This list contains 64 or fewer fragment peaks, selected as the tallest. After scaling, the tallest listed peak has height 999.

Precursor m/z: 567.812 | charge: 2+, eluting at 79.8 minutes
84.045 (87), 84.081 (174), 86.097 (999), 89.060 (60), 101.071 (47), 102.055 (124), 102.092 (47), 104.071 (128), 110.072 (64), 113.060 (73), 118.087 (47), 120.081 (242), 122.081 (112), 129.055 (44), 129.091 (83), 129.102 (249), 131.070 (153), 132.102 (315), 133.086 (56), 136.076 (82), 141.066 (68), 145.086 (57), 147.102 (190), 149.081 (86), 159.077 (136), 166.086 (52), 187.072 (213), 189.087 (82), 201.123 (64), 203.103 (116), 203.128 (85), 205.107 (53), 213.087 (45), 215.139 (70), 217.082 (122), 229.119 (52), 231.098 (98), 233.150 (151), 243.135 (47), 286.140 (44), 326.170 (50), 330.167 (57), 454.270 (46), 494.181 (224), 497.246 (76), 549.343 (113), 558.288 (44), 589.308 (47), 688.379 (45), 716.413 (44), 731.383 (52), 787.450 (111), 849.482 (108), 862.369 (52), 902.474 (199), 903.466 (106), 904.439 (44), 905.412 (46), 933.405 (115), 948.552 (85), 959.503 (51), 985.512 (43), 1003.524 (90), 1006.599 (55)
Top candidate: GEVFRVVDTL (secure)
PTMs: none
Formula: C51H83N13O16
Neutral mass: 1133.609 Da
Order not shown by the fragments: G1-E2, F4-R5
Explained peaks:
- y1, 132.102
- y2, 233.150
- y7, 849.482
- y8, 948.552
- b2, 187.072
- b3, 286.140
- b5, 589.308
- b6, 688.379
- b7, 787.450
- b8, 902.474
- b9, 1003.524
- y2-18, 215.139
- y3-18, 330.167
- b9-18, 985.512
- a2, 159.077
- internal DT-28, 189.087
- internal EV-28, 201.123
- internal DT, 217.082
- internal EV, 229.119
- immonium E-18, 84.045
- immonium L/I, 86.097
- immonium E, 102.055
- immonium F, 120.081

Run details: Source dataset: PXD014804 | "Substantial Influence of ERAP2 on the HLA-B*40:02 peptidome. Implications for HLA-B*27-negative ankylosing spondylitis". The sample is from Homo sapiens. Conditions of this sample: strain: HMy2.C1R transfected with HLA-B*40:02; material: B lymphoblastoid cells; extract: HLA class I-bound peptides (W6/32 immunoaffinity, acid elution). Enzyme: none (no digestion step). The peptide ions were fragmented by HCD; the mass spectrometer was Q Exactive.